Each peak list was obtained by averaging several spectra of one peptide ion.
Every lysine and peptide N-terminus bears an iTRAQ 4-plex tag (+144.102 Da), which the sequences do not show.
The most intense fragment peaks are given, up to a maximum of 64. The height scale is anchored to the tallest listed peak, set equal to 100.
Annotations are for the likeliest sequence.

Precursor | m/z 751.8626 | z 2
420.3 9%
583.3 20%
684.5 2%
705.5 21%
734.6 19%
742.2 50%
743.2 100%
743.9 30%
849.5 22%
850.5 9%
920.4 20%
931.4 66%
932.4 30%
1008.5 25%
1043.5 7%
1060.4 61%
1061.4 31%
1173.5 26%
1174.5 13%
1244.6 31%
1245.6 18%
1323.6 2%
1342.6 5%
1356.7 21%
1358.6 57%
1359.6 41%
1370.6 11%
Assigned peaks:
| m/z | ion |
|---|---|
| 420.3 | y3 +NMR |
| 583.3 | y4 +Y |
| 931.4 | y7 +NYA |
| 1060.4 | y8 +E |
| 1173.5 | y9 +L |
| 1244.6 | y10 +A |
| 849.5 | b6 |
| 920.4 | b7 +A |
| 1043.5 | y8-NH3 |
| 743.2 | prec-H2O++ |
| 850.5 | b6 M+1 |
| 932.4 | y7 M+1 |
| 1061.4 | y8 M+1 |
| 1174.5 | y9 M+1 |
| 1245.6 | y10 M+1 |
First choice: NALENYAYNMR
Reliability: 0.99
Molecular formula: C62[13C]3H99N18[15N]O20S | Monoisotopic mass: 1501.7105 Da | Explained intensity: 62% | Bond coverage: 7 of 10 | Residues the ladder does not order: N5-Y6, N9-R11

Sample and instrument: The sample was obtained from Arabidopsis thaliana. Ion dissociation was performed by CID. Low-resolution MS/MS; allow 0.5 m/z on fragment masses.